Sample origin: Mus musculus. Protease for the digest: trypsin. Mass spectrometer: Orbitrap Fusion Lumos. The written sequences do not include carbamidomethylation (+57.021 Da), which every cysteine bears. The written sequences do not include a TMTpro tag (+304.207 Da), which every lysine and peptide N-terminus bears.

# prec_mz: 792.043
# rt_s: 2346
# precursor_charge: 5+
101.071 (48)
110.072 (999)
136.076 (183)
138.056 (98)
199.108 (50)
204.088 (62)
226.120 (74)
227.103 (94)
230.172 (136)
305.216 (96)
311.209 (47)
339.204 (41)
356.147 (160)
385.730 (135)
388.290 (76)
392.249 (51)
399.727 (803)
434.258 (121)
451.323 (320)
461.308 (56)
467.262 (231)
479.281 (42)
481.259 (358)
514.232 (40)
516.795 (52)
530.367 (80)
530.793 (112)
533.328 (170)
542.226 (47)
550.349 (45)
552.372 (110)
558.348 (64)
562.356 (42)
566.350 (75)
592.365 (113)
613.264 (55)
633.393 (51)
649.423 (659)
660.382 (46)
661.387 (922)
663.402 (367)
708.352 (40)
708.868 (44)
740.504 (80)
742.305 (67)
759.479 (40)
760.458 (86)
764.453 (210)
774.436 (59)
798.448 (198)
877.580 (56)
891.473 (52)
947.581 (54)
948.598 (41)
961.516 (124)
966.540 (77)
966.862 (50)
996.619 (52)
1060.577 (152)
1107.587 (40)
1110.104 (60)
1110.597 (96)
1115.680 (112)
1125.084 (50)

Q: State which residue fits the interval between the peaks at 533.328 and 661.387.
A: They sit 128.059 apart, and that matches glutamine (Q) (residue mass 128.059).

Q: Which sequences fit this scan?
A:
#1 EVQHYVPEEWAEYPKPIHPAGLQPTK | 99%

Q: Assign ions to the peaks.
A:
  451.323 y1
  552.372 y2
  649.423 y3
  947.581 y6
  1115.680 y8
  558.348 y8 2+
  996.619 y13 2+
  434.258 b1
  533.328 b2
  661.387 b3
  798.448 b4
  399.727 b4 2+
  961.516 b5
  481.259 b5 2+
  1060.577 b6
  530.793 b6 2+
  759.479 y4-H2O
  760.458 y4-NH3
  633.393 a3
  199.108 internal-PT
  226.120 internal-QP
  227.103 internal-PE
  339.204 internal-LQP
  356.147 internal-PEE
  467.262 internal-PAGLQ
  530.367 internal-PK
  542.226 internal-PEEW
  613.264 internal-PEEWA
  740.504 internal-PKPI
  742.305 internal-PEEWAE
  101.071 immonium Q
  110.072 immonium H
  136.076 immonium Y
  305.216 whole tag

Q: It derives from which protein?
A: G-protein coupled receptor 37-like 1 (Gpr37l1, Q99JG2), residues 55 to 80.

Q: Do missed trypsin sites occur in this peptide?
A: No site was missed.